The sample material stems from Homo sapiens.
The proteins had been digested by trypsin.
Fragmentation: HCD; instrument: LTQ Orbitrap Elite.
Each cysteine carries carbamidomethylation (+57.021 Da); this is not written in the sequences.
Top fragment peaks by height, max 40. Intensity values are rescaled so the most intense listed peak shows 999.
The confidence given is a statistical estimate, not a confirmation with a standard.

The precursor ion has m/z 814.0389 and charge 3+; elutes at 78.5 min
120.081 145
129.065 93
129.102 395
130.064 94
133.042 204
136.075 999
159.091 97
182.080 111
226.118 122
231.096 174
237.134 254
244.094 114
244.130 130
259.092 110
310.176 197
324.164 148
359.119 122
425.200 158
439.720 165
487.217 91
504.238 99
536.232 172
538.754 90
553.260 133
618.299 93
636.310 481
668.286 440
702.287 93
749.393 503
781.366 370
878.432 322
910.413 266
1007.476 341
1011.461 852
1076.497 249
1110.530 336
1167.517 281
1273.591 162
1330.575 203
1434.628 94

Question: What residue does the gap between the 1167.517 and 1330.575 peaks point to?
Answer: A gap of 163.058 fits tyrosine (Y), residue mass 163.063.

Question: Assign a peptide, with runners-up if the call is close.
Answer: VHSPSGALEECYVTEIDQDKY [near certain]

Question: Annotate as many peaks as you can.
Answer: int. GA = 129.07 | immonium C(cam) = 133.04 | immonium Y = 136.08 | y1+ = 182.08 | int. TE = 231.10 | b2+ = 237.13 | int. DQ = 244.09 | int. DK = 244.13 | int. EE = 259.09 | y2+ = 310.18 | b3+ = 324.16 | int. DQD = 359.12 | y3+ = 425.20 | b9++ = 439.72 | int. DQDK = 487.22 | b10++ = 504.24 | y4-NH3+ = 536.23 | y4+ = 553.26 | b7-H2O+ = 618.30 | b7+ = 636.31 | y5+ = 668.29 | b8+ = 749.39 | y6+ = 781.37 | b9+ = 878.43 | y7+ = 910.41 | b10+ = 1007.48 | y8+ = 1011.46 | y9+ = 1110.53 | b11+ = 1167.52 | y10+ = 1273.59 | b12+ = 1330.58

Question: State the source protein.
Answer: Filamin-A (FLNA, P21333), residues 2368 to 2388.

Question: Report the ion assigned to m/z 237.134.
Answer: m/z 237.134 is b2+: the first 2 residues (VH), charge 1+.